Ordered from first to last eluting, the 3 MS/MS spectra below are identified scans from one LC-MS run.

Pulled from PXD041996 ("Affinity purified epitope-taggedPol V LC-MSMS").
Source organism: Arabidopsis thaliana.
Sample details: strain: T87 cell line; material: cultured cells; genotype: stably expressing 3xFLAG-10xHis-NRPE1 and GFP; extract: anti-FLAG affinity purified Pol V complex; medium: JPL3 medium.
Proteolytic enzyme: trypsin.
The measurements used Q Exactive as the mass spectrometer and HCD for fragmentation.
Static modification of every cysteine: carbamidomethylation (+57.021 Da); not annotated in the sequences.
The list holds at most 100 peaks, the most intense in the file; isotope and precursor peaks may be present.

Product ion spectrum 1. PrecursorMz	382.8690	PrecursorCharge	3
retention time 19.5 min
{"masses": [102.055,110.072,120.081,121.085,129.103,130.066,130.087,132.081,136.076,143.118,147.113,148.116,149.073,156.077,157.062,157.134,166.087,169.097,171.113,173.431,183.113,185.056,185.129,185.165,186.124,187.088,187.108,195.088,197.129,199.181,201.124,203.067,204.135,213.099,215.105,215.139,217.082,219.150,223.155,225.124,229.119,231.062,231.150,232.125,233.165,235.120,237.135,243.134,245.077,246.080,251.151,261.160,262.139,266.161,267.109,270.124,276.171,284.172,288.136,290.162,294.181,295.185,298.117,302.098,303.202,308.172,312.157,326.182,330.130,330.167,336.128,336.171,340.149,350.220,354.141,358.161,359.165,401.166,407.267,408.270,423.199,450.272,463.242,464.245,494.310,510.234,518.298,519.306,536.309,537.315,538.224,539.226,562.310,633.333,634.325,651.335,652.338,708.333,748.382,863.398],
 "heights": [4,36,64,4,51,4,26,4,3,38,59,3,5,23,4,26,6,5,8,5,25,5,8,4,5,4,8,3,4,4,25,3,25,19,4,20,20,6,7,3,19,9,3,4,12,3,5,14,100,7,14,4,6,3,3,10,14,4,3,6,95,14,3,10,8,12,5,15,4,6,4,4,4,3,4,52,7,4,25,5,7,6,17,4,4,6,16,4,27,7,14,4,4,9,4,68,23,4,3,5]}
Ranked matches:
1. LAVDDAVHLGH (fairly confident, 90%)
Error: +2.0 ppm | Matched intensity: 14% | Peptide ends: one end was not made by the enzyme
Annotated peaks: {"110.072": "Imm-H", "156.077": "y1", "157.134": "a2", "185.129": "b2", "195.088": "y2-H2O", "213.099": "y2", "232.125": "y4^2", "308.172": "y3-H2O", "326.182": "y3", "423.199": "y8-H2O^2", "463.242": "y4", "464.245": "y4 iso1", "562.310": "y5", "748.382": "y7", "863.398": "y8"}

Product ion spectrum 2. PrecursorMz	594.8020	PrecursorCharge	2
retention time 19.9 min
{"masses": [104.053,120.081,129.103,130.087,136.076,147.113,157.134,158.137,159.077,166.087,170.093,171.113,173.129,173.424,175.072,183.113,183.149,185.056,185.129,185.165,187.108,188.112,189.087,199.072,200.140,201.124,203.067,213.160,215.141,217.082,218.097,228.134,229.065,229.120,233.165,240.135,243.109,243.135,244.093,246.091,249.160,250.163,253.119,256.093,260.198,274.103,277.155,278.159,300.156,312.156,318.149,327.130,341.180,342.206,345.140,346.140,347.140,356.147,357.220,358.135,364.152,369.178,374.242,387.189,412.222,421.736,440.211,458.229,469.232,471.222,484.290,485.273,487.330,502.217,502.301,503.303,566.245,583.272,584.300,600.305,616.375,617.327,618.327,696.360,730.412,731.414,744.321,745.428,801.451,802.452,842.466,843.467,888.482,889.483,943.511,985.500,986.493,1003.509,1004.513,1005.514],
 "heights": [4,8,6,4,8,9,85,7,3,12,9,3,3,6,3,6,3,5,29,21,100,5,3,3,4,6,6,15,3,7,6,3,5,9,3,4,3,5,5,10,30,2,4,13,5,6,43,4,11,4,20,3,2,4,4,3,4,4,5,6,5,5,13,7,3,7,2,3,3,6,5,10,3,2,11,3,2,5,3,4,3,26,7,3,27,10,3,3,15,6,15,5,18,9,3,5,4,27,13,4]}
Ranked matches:
1. NMTPEELNIK (fairly confident, 90%)
Error: +3.2 ppm | Matched intensity: 11% | Protein: D-3-phosphoglycerate dehydrogenase 1, chloroplastic (PGDH1, O49485) | Peptide ends: one end was not made by the enzyme
Annotated peaks: {"104.053": "Imm-M", "129.103": "y1-H2O", "130.087": "y1-NH3", "147.113": "y1", "218.097": "a2", "229.065": "b2-NH3", "246.091": "b2", "260.198": "y2", "347.140": "b3", "374.242": "y3", "421.736": "y7^2", "487.330": "y4", "842.466": "y7", "843.467": "y7 iso1", "943.511": "y8"}

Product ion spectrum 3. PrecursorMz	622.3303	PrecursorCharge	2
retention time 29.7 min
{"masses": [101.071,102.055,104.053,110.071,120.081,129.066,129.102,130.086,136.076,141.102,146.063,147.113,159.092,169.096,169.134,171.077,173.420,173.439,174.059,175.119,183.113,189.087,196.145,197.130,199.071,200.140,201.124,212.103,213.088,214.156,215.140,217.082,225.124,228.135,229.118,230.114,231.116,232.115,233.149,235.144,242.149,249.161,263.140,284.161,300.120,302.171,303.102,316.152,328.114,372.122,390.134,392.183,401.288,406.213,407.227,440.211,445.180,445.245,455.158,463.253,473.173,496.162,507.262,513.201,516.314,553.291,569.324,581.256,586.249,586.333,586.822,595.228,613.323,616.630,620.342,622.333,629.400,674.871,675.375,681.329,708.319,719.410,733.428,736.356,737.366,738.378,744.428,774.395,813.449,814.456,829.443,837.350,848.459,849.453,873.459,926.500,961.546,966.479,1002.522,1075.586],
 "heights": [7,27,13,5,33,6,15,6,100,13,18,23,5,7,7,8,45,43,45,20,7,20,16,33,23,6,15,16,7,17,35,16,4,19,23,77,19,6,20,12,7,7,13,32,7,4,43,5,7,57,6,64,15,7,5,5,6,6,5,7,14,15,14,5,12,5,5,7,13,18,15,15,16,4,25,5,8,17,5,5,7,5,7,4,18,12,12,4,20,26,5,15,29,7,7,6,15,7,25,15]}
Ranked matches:
1. QIEEDLDLLR (fairly confident, 90%)
Error: +0.4 ppm | Matched intensity: 11% | Protein: Protein RISC-INTERACTING CLEARING 3'-5' EXORIBONUCLEASE 2 (RICE2, Q9FNG3) | Peptide ends: one end was not made by the enzyme
Annotated peaks: {"101.071": "a1", "102.055": "Imm-E", "175.119": "y1", "214.156": "a2", "225.124": "b2-NH3", "242.149": "b2", "401.288": "y3", "516.314": "y4", "613.323": "p-H2O^2", "622.333": "p^2", "629.400": "y5", "744.428": "y6", "873.459": "y7", "1002.522": "y8"}